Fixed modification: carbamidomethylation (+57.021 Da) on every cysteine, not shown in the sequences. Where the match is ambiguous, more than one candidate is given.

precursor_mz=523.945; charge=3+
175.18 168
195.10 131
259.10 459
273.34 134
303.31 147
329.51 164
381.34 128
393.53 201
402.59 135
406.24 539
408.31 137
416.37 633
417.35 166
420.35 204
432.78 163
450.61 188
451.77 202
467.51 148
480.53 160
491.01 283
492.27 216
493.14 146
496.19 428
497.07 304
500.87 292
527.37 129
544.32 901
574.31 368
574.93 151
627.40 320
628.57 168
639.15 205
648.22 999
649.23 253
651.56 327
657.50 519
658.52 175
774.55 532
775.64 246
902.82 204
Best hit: QM(+15.99)FFTNKLQLQR - confident
PTMs: oxidation on M2; Calculated mass: 1568.8133 Da; Backbone bonds with an ion: 9 of 11; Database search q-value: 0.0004; Neutral mass: 1568.813 Da
Peak annotations: 648.22: y10^2+; 544.32: y4; 416.37: y3; 406.24: b3-NH3; 657.50: y5; 259.10: b2-NH3; 574.31: y9^2+; 500.87: y8^2+; 393.53: y6^2+ or b6^2+; 450.61: y7^2+; 658.52: y5 13C; 175.18: y1; 417.35: y3 13C; 329.51: y5^2+; 303.31: y2; 527.37: y4-NH3

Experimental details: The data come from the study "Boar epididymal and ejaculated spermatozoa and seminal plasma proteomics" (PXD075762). Sample: Sus scrofa domesticus. Sample details: strain: Pietrain; material: epididymal spermatozoa; health: mature fertile; fraction: gel band 15; extract: SDS extraction, SDS-PAGE in-gel tryptic digest. Digest: trypsin. Note that the data were acquired on LTQ Orbitrap Velos with CID fragmentation. The fragment scans are low resolution (about ±0.5 m/z).